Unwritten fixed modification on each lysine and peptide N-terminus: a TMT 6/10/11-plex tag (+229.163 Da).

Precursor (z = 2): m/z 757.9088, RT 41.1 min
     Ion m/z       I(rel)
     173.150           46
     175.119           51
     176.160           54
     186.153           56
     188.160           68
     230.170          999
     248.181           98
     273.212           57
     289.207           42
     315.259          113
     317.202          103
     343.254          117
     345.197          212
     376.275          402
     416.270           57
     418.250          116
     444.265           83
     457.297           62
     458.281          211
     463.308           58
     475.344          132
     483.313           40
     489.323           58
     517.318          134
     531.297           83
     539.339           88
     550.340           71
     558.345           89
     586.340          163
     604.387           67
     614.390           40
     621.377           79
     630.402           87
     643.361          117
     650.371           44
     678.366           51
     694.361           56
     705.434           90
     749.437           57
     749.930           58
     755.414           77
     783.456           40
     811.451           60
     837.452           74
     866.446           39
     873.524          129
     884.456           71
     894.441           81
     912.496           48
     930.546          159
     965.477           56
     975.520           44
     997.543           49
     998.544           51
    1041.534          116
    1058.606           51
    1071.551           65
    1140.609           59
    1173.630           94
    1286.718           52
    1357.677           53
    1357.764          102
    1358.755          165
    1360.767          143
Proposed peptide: DVSFSEASSK
Confidence: very strong, 99%
Error: +0.0 ppm
From protein: Paired amphipathic helix protein Sin3a (Sin3A, A0A0B4K765)
Residues: 907-916
Protein's organism: Drosophila melanogaster
Observed mass: 1513.803 Da
Stretches of unproven order: S5-E6
Labelled peaks: 230.17 = cleaved tag; 317.20 = a1; 345.20 = b1; 376.28 = y1; 416.27 = a2; 444.27 = b2; 463.31 = y2; 531.30 = b3; 550.34 = y3; 621.38 = y4; 650.37 = a4; 678.37 = b4; 837.45 = y6; 866.45 = a6; 894.44 = b6; 965.48 = b7; 1071.55 = y8

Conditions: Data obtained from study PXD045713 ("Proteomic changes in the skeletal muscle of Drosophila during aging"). Organism: Drosophila melanogaster. Sample conditions: run type: fraction series; strain: w1118; material: thorax (skeletal muscle), male; mixed conditions: age 1 week and 8 weeks; fraction: 11. Enzyme used for proteolysis: trypsin. Acquisition: HCD on Orbitrap Fusion.